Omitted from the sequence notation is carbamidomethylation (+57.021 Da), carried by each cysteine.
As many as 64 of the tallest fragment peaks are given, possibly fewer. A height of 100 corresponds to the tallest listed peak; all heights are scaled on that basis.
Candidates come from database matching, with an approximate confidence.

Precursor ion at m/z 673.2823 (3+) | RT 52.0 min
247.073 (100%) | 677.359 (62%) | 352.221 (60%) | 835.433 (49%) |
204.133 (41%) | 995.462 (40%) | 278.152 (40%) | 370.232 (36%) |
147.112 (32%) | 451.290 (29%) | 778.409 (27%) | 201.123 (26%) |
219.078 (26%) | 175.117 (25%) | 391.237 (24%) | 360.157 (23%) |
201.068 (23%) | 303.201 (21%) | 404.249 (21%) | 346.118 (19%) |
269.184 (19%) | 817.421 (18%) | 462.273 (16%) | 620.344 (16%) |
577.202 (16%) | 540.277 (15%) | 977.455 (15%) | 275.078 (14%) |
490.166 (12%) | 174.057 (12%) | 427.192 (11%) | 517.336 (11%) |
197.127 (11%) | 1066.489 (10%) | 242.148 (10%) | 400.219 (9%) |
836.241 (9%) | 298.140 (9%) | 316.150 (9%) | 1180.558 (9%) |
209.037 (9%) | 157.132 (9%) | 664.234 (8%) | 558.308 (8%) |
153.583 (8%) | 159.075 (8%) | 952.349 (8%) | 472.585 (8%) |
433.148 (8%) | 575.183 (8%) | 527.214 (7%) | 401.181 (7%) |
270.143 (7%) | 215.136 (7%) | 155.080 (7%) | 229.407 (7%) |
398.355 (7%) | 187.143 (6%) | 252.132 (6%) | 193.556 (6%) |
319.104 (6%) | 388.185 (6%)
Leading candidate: MDLSSGSCNACGTGGTALMK
Assignment confidence: 99%
Other candidates: nothing close
Chemical formula: C77H132N24O31S4; Monoisotopic mass: 2016.8373 Da; Precursor mass error: -6.1 ppm; Share of listed intensity explained: 54%; Bonds covered: 13 of 19; From protein: Uncharacterized protein (NITMOv2_1138, A0A0K2G9N3); Protein's organism: Nitrospira moscoviensis
Peaks accounted for:
- y1+, 147.112
- GT internal, 159.075
- LS internal, 201.123
- a2+, 219.078
- b2+, 247.073
- CN internal, 275.078
- y2+, 278.152
- DLS-H2O internal, 298.140
- DLS internal, 316.150
- CGT internal, 319.104
- CNA internal, 346.118
- b3+, 360.157
- y3+, 391.237
- SCNA internal, 433.148
- y4+, 462.273
- y6+, 620.344
- y7+, 677.359
- y8+, 778.409
- y9-H2O+, 817.421
- y9+, 835.433
- b9+, 952.349
- y10-H2O+, 977.455
- y10+, 995.462
- y11+, 1066.489
- y12+, 1180.558

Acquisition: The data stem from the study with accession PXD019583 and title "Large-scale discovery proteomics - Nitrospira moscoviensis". Taxonomy: Nitrospira moscoviensis. The sample: run type: fraction series; strain: M-1; genome: NZ_CP011801.1; material: cells; medium: NOB mineral salts medium with nitrite; setting: membrane bioreactor, steady state; extract: soluble protein fraction, high pH reversed-phase fractionated; fraction: high pH fraction 4. The protease used was trypsin. MS/MS acquired on Q Exactive.